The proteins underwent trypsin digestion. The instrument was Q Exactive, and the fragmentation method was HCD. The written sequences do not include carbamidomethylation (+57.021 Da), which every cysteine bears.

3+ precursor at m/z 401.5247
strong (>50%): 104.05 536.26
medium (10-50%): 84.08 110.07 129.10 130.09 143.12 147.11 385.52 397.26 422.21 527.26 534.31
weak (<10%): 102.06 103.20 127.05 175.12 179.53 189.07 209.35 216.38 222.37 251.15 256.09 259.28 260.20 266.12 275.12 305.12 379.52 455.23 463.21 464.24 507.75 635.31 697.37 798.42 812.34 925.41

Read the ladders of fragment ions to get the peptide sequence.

Given a precursor m/z of 401.5247 and a charge of 3+, the neutral mass equals 1201.552 Da.

Here is the y series, read from the C-terminus and starting from water plus a proton (19.018):
y1 147.11: +128.09 = K
y2 260.20: +113.09 = L/I
y3 397.26: +137.06 = H
y4 534.31: +137.05 = H
y5 697.37: +163.06 = Y
y6 798.42: +101.05 = T
What remains between the final y ion and the whole peptide (MH+)? 404.14 = an unread stretch

From these steps alone: [404.14]TYHHLK. L = Leu or Ile.

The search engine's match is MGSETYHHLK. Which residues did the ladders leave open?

- MGSE: calculated 404.137, observed 404.14
The peptide's calculated mass is 1201.555 Da.

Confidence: very strong, 99%
What each peak is: y1 = 147.11; y2 = 260.20; y3 = 397.26; y4 = 534.31; y5 = 697.37; y6 = 798.42; y7++ = 464.24; y8++ = 507.75; y9++ = 536.26; b2 = 189.07; y1-H2O = 129.10; y1-NH3 = 130.09; y7-H2O++ = 455.23; y9-H2O++ = 527.26; int. HL = 251.15; int. HH = 275.12; K-NH3 immonium = 84.08; E immonium = 102.06; M immonium = 104.05; H immonium = 110.07